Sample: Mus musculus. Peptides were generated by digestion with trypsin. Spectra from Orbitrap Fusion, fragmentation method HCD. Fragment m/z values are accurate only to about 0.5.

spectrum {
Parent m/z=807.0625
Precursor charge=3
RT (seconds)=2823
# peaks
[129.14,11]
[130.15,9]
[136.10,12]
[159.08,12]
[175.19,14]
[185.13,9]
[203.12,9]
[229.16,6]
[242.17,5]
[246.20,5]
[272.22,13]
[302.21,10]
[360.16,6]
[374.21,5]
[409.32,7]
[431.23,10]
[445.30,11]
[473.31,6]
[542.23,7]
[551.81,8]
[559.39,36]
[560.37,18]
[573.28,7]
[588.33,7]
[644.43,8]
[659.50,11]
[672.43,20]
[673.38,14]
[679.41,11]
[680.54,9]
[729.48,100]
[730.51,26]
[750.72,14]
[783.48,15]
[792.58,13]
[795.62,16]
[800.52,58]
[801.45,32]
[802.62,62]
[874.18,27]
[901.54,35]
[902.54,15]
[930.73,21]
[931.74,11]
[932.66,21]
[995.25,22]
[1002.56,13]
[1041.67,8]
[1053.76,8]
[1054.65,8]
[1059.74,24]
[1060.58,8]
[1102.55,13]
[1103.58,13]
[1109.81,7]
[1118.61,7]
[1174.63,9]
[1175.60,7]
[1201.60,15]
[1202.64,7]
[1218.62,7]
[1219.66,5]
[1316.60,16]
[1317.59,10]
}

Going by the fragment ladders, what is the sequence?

The neutral mass is 2418.166 Da for the 3+ precursor at m/z 807.0625.

y ladder from the C-terminus, baseline water + proton = 19.018:
y1 175.19: +156.17 = R
y2 246.20: +71.01 = A
y3 374.21: +128.01 = K/Q
y4 445.30: +71.09 = A
y5 559.39: +114.09 = N
y6 672.43: +113.04 = L/I
y7 729.48: +57.05 = G
y8 800.52: +71.04 = A
y9 901.54: +101.02 = T
y10 1002.56: +101.02 = T
y11 1103.58: +101.02 = T
y12 1218.62: +115.04 = D
Whole peptide (MH+) minus the last y ion: 1200.55 = unidentified residues

b series | from N-terminus | start H+ (1.007):
b2 203.12: +202.11 = a gap consistent with A + M, or C + V, or D + S, or T + T
b3 302.21: +99.09 = V
b4 431.23: +129.02 = E
b 1102.55: +671.32 = unidentified residues
b 1201.60: +99.05 = V
b 1316.60: +115.00 = D

These steps get as far as [202.11 Da]VE[671.32 Da]VDTTTAGLNA(K/Q)AR, leaving the gaps open. Read L as L or I.

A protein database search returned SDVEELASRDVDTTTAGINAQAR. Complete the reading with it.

202.11: SD, 202.059 by calculation
671.32: ELASRD, 671.324 by calculation
The whole peptide comes to 2418.162 Da, against 2418.166 measured.

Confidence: 99%
Peak identities: 175.19 (y1), 185.13 (b2-H2O), 203.12 (b2), 229.16 (y2-NH3), 246.20 (y2), 302.21 (b3), 374.21 (y3), 431.23 (b4), 445.30 (y4), 542.23 (b5-H2O), 551.81 (b10²⁺), 559.39 (y5), 659.50 (y13²⁺), 672.43 (y6), 729.48 (y7), 730.51 (y7 13C), 783.48 (y8-NH3), 800.52 (y8), 801.45 (y8 13C), 874.18 (y17²⁺), 901.54 (y9), 902.54 (y9 13C), 930.73 (y18²⁺), 995.25 (y19²⁺), 1002.56 (y10), 1059.74 (y20²⁺), 1102.55 (b10), 1103.58 (y11), 1201.60 (b11), 1202.64 (b11 13C), 1218.62 (y12), 1219.66 (y12 13C), 1316.60 (b12), 1317.59 (b12 13C)